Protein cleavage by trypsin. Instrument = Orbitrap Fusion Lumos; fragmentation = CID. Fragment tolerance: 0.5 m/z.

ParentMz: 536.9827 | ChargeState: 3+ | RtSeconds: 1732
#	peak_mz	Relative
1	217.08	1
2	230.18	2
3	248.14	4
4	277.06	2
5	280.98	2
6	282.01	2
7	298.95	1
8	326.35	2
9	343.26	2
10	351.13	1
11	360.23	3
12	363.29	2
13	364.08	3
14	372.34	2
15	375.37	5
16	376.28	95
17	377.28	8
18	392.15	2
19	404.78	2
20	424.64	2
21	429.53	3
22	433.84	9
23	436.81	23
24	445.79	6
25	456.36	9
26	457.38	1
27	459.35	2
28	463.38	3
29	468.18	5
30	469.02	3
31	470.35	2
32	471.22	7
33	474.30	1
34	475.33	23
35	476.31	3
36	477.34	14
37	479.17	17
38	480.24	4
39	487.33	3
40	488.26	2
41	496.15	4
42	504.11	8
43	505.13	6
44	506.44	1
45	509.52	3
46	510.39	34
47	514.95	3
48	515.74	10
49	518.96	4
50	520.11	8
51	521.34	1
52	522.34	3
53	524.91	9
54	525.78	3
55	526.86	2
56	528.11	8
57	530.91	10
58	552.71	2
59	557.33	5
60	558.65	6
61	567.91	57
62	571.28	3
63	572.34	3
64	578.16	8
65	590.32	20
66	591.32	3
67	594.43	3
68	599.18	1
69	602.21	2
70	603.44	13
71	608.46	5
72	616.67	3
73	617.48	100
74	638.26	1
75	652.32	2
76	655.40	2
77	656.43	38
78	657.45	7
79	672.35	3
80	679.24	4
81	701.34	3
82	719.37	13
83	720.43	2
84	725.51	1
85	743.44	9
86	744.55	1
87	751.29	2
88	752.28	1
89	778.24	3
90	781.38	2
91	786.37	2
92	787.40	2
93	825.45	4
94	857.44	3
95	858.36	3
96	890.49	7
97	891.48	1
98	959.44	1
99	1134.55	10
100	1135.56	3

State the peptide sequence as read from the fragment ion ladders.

Precursor: m/z 536.9827; charge: 3+; neutral mass: 1607.926 Da.

y ions in order from the C-terminus, measured from water plus a proton (19.018):
y1 376.28: +357.26 = K(+229.16)
y2 475.33: +99.05 = V
y3 590.32: +114.99 = D
y4 719.37: +129.05 = E
Taking the last y ion from MH+ leaves 889.56 = an open gap

The b ladder begins at 1.007 (a proton) and is read from the N-terminus:
b1 343.26: +342.25 = L/I with the terminal +229.16
b2 456.36: +113.10 = L/I
b3 557.33: +100.97 = T
b4 656.43: +99.10 = V
b5 743.44: +87.01 = S
b6 890.49: +147.05 = a mass that would fit F, or M(+15.99)
b8 1134.55: +244.06 = a gap, perhaps D + E, or F + P, or L/I + M, or M(+15.99) + P
Delta (MH+ - H2O - last b): 456.37 = a gap, perhaps K(+229.16) + V

Result: (tmt)-LLTVS[gap 147.05]EDVK(tmt), incomplete where a mass is shown. Mass does not tell L from I, so L stands for either.

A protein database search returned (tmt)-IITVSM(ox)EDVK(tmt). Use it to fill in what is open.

M(ox) weighs 147.035, for the gap of 147.05.
Total: 1607.921 Da calculated, 1607.926 Da from the precursor.

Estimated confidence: 99%
Labelled peaks: b1 = 343.26 | y4^2+ = 360.23 | y1 = 376.28 | y1 isotope = 377.28 | y5^2+ = 433.84 | b6-H2O^2+ = 436.81 | b6^2+ = 445.79 | b2 = 456.36 | y2 = 475.33 | y2 isotope = 476.31 | y6^2+ = 477.34 | b7^2+ = 510.39 | precursor-H2O^3+ = 530.91 | b3 = 557.33 | b8^2+ = 567.91 | y3 = 590.32 | y3 isotope = 591.32 | b9^2+ = 617.48 | b4 = 656.43 | b4 isotope = 657.45 | y4-H2O = 701.34 | y4 = 719.37 | y4 isotope = 720.43 | b5 = 743.44 | b5 isotope = 744.55 | b6 = 890.49 | b6 isotope = 891.48 | b8 = 1134.55